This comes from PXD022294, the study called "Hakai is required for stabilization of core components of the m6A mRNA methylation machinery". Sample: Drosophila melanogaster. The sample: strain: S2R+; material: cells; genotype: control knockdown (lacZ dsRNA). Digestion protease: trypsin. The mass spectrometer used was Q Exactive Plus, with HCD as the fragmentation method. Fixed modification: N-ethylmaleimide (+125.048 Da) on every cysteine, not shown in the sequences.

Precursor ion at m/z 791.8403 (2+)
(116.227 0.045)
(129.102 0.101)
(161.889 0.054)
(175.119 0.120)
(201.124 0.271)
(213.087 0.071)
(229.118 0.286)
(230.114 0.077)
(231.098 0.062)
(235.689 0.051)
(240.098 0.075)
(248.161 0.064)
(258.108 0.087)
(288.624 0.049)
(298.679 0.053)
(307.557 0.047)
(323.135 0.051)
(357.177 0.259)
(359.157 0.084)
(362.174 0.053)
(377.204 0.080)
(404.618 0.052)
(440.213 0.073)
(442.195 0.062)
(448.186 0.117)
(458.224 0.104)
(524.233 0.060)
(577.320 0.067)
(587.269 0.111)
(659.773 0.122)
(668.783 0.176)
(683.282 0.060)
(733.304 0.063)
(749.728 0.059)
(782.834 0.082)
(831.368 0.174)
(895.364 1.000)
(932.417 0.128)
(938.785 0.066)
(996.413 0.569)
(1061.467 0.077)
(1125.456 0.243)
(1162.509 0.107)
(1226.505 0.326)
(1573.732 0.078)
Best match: VEQTETPDMM[Oxidation]TER - 50% or VEQTETPDM[Oxidation]MTER - 45%
The peaks do not settle the modification site.
Taxon: Drosophila melanogaster
Observed mass: 1581.666 Da
Fragment annotation (first sequence): 895.364: y7, 996.413: y8, 1226.505: y10, 229.118: b2, 201.124: a2, 357.177: b3, 1125.456: y9, 668.783: y11-H2O^2, 831.368: y7-CH4SO, 932.417: y8-CH4SO, 175.119: y1, 448.186: y7^2, 587.269: b5, 1162.509: y10-CH4SO, 458.224: b4, 258.108: EQ internal, 359.157: EQT internal, 782.834: parent-H2O^2, 230.114: QT internal, 240.098: EQ-H2O internal, 440.213: b4-H2O, 213.087: PD internal, 733.304: y12-H2O^2, 231.098: TE internal, 683.282: y5